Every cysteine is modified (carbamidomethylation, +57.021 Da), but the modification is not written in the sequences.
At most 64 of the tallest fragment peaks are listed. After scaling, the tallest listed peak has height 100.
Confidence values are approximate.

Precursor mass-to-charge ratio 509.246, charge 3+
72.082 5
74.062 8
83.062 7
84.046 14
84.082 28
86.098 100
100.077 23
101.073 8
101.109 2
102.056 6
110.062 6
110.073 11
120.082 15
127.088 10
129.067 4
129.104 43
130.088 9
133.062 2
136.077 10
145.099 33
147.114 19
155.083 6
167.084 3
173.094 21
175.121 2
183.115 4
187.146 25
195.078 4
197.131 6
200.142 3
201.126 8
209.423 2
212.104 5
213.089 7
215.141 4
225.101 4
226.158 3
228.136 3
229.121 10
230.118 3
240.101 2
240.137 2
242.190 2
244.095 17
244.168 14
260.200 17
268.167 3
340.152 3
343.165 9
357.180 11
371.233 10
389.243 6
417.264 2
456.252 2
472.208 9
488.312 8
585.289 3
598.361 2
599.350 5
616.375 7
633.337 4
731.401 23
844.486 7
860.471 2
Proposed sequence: (ac)-NSICNLKS(ph)NLLK
Reliability: 99%
Mods: acetylation on the N-terminus and phosphorylation on S8
Chemical formula: C61H109N18O23PS
Monoisotopic mass: 1524.7371 Da
Intensity explained: 46%
Bond coverage: 6 of 11
Neutral mass: 1524.716 Da
Identified fragments: 147.114 is y1 | 74.062 is y1²⁺ | 260.200 is y2 | 187.146 is y3²⁺ | 244.168 is y4²⁺ | 244.095 is b2 | 357.180 is b3 | 129.104 is y1-H2O | 130.088 is y1-NH3 | 242.190 is y2-H2O | 340.152 is b3-NH3 | 129.067 is a1 | 84.082 is Imm-K-NH3 | 86.098 is Imm-L/I | 101.109 is Imm-K

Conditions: The biological material was derived from Borreliella burgdorferi. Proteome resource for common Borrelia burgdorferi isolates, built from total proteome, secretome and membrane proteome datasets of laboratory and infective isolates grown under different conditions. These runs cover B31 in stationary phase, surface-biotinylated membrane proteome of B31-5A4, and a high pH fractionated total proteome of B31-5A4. The sample: strain: B31; time: stationary phase; method: Q Exactive.